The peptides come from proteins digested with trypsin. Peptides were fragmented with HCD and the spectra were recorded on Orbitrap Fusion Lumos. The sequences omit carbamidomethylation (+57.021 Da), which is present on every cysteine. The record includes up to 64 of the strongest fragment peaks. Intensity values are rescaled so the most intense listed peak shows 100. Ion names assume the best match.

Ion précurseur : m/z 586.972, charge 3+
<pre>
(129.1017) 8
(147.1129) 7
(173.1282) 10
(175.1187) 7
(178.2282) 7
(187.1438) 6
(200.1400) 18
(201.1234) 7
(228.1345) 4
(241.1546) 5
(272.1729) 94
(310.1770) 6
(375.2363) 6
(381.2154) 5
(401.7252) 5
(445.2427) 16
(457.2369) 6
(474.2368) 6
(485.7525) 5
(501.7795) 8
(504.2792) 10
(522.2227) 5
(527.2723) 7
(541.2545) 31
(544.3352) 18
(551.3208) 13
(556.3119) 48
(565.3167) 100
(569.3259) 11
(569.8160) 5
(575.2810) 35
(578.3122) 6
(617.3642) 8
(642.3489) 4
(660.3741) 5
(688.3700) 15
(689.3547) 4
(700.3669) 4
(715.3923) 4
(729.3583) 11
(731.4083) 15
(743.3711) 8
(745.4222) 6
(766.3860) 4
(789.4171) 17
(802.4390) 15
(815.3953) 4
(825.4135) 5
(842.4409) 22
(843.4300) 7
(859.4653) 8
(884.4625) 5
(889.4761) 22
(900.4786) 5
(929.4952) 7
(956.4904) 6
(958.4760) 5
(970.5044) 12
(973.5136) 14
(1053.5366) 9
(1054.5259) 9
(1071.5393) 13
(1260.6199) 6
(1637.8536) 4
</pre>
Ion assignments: {"y1 +R": 175.12, "y2 +P": 272.17, "y4 +SD": 474.24, "y5 +T": 575.28, "y6 +I": 688.37, "y7 +T": 789.42, "y11": 1260.62, "y13^2 +DR": 766.39, "b2 +NI": 228.13, "b6": 729.36, "b7 +L": 842.44, "b8 +Q": 970.50, "b8^2": 485.75, "b9 +T": 1071.54, "y12-NH3^2": 700.37, "b7-NH3": 825.41, "b9-H2O": 1053.54, "b9-NH3": 1054.53, "b9-H2O^2": 527.27, "a2": 200.14}
Likeliest peptide: NIDRTELQTITSDPR, probability 0.99
Chemical formula: C72H123N23O28 | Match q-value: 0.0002 | Precursor neutral mass: 1757.894 Da | Order taken from the database: N1-I2, D3-R4, T5-E6, S12-D13
Probably mixed in: SLNNQIESIR, charge 2, m/z 587.32; its peaks: b2 201.12, y3 375.24, y4 504.28, y5 617.36, y6 745.42, y7 859.47, y8 973.51